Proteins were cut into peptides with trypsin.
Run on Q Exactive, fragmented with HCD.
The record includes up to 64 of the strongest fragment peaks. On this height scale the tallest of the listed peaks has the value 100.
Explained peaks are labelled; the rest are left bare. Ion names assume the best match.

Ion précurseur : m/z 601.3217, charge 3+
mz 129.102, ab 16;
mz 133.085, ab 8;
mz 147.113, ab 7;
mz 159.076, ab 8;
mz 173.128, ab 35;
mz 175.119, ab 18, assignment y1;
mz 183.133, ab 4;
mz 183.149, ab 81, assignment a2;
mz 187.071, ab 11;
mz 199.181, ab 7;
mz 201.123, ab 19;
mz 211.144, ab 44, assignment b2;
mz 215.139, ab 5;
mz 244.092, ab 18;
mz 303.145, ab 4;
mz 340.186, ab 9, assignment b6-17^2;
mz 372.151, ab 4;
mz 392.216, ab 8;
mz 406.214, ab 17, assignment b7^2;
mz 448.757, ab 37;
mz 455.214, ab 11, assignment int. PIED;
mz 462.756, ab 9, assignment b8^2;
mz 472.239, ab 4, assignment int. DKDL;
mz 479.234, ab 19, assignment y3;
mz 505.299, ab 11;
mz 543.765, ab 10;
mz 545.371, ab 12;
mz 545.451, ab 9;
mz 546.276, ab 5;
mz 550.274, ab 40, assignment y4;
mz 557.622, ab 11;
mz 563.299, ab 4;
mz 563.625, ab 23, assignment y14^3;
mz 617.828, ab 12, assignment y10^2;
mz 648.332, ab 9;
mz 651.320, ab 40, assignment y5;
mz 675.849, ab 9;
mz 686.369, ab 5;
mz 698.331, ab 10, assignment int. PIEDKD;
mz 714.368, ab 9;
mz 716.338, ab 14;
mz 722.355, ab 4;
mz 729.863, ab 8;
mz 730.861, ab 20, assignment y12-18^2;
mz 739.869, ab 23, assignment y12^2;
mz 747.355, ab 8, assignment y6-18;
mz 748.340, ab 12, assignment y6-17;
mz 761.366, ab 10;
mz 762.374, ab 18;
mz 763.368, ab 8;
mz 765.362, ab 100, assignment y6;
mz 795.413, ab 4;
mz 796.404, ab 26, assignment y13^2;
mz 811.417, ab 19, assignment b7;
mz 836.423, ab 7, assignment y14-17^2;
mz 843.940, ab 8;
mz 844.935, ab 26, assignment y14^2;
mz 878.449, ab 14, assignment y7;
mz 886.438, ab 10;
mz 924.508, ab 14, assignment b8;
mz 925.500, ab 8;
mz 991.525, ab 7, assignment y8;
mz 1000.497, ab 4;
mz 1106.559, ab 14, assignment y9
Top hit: IPIEDKDLINTANW[Trp->Kynurenin]R - 0.90
Chemical formula: C79H128N22O26
Precursor error: +3.5 ppm
Explained intensity: 62%
Backbone bonds with an ion: 12 of 14
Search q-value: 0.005
Residues whose order the peaks leave open: E4-D5, N13-W14